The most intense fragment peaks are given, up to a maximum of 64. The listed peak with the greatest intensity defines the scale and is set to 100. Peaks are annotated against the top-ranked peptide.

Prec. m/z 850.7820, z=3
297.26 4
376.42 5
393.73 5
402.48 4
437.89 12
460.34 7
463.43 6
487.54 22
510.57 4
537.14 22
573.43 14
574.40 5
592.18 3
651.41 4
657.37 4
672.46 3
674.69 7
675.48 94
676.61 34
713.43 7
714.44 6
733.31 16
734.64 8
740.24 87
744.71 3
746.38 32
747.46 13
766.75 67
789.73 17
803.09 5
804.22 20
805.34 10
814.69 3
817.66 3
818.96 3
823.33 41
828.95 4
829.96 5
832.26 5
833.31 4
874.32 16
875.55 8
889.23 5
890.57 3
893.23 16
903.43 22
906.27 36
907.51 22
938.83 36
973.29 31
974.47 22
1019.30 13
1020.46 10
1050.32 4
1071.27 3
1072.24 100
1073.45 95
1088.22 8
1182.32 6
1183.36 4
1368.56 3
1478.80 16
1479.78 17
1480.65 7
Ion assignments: [(675.48, "y(4)"), (746.38, "y(5) +A"), (906.27, "y(6) +C(+57.02)"), (1019.30, "y(7) +I"), (1182.32, "y(8) +Y"), (1478.80, "y(11) +PAQ"), (740.24, "y(11)^2+"), (789.73, "y(12)^2+ +V"), (803.09, "b(6)"), (437.89, "b(7)^2+ +A"), (973.29, "b(8) +V"), (1072.24, "b(9) +V"), (1368.56, "b(12) +PAQ"), (766.75, "b(13)^2+ +Y"), (823.33, "b(14)^2+ +I"), (903.43, "b(15)^2+ +C(+57.02)"), (938.83, "b(16)^2+ +A"), (1088.22, "b(19)^2+ +PDS"), (657.37, "y(4)-18"), (889.23, "y(6)-17"), (829.96, "y(13)-18^2+"), (874.32, "b(7) or y(14)^2+"), (676.61, "y(4) isotope"), (747.46, "y(5) isotope"), (974.47, "b(8) isotope"), (1020.46, "y(7) isotope"), (1183.36, "y(8) isotope"), (1479.78, "y(11) isotope")]
Match: (+229.16)-VSDNSAAVVPAQYIC(+57.02)APDSK(+229.16)
Match confidence: very strong
Molecular formula: C105[13C]8H182N26[15N]2O36S
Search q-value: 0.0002
Precursor neutral mass: 2549.324 Da
Residues the ladder does not order: V1-A6, P10-Q12, P17-S19

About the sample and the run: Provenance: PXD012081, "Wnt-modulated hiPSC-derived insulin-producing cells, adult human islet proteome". The sample derives from Homo sapiens. Recorded for this sample: run type: fraction series; material: hiPSC-derived pancreatic endocrine cells and adult pancreatic islets (mixed in TMT pool); extract: basic pH reversed-phase peptide fraction. Enzyme: trypsin. Peptides were fragmented with CID and the spectra were recorded on Orbitrap Fusion. The fragment scans are low resolution (about ±0.5 m/z).